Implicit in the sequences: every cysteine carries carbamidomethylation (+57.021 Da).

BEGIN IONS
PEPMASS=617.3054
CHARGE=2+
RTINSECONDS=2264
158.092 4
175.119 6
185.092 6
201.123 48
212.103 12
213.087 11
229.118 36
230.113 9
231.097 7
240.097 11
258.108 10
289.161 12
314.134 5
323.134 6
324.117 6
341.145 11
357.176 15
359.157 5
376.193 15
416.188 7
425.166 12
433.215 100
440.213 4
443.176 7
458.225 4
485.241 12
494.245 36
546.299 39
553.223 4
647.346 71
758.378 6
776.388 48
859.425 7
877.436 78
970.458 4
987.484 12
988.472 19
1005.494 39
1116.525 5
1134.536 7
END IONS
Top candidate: VEQTETIGSGGR, probability 0.99
Modifications: none | Theoretical neutral mass: 1232.5997 Da | Intensity explained: 92% | Bonds covered: 10 of 11 | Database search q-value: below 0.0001 | From protein: Protein HflK (SPO1329, Q5LTT3) | Position in protein: 143-154 | Observed mass: 1232.596 Da
Ion assignments: 433.215 [y5]; 877.436 [y9]; 647.346 [y7]; 776.388 [y8]; 201.123 [a2]; 546.299 [y6]; 1005.494 [y10]; 494.245 [y10-H2O++]; 229.118 [b2]; 988.472 [y10-NH3]; 357.176 [b3]; 376.193 [y4]; 212.103 [internal-QT-H2O]; 289.161 [y3]; 987.484 [y10-H2O]; 240.097 [internal-EQ-H2O]; 341.145 [internal-EQT-H2O]; 213.087 [internal-TE-H2O]; 258.108 [internal-EQ]; 230.113 [internal-QT]; 416.188 [y5-NH3]; 859.425 [y9-H2O]; 1134.536 [y11]; 231.097 [internal-TE]; 758.378 [y8-H2O]; 175.119 [y1]; 1116.525 [y11-H2O]; 359.157 [internal-EQT]; 458.225 [b4]; 440.213 [b4-H2O]; 158.092 [y1-NH3]

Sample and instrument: Organisms in this study: Alteromonas macleodii and Ruegeria pomeroyi DSS-3. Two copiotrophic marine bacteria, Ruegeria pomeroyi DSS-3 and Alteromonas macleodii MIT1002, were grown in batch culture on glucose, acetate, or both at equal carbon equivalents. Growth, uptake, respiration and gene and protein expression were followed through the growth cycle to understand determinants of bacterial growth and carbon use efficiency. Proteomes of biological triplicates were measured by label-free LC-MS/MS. Recorded for this sample: strain: DSS-3; material: cells; medium: acetate. Digested with trypsin. Acquisition was done on Orbitrap Fusion.